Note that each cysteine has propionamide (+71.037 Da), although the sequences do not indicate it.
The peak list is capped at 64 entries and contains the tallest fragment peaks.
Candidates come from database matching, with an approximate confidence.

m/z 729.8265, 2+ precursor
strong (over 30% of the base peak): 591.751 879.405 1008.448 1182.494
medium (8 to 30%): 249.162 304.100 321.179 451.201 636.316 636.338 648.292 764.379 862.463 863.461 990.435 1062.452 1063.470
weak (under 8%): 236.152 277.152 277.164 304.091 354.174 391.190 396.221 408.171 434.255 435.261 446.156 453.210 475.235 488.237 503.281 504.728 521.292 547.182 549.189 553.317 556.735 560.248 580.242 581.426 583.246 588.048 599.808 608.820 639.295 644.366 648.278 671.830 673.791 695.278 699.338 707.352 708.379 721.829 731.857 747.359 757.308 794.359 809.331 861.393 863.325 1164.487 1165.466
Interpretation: YICEN[Deamidated]QDSISSK
Match confidence: 0.99
Precursor error: +2.8 ppm
Cleavages seen: 8 of 11
Precursor neutral mass: 1457.638 Da
Interpreted peaks:
249.162,a2+
277.152,b2+
321.179,y3+
451.201,b3+
503.281,y5-H2O+
504.728,y9++
521.292,y5+
547.182,int(CEN[Deamidated]Q)
580.242,b4+
591.751,y10++
636.316,y6+
648.292,y11++
747.359,y7-NH3+
764.379,y7+
861.393,y8-H2O+
879.405,y8+
990.435,y9-H2O+
1008.448,y9+
1164.487,y10-H2O+
1165.466,y10-NH3+
1182.494,y10+

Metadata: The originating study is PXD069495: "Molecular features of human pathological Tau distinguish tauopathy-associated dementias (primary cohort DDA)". Species sampled: Homo sapiens. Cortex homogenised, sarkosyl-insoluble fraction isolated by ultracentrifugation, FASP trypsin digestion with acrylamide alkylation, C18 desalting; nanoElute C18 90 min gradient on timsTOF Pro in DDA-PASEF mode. Conditions of this sample: material: cerebral cortex; clinical group: chronic traumatic encephalopathy; extract: sarkosyl-insoluble fraction. enzyme=trypsin. Measured on timsTOF Pro.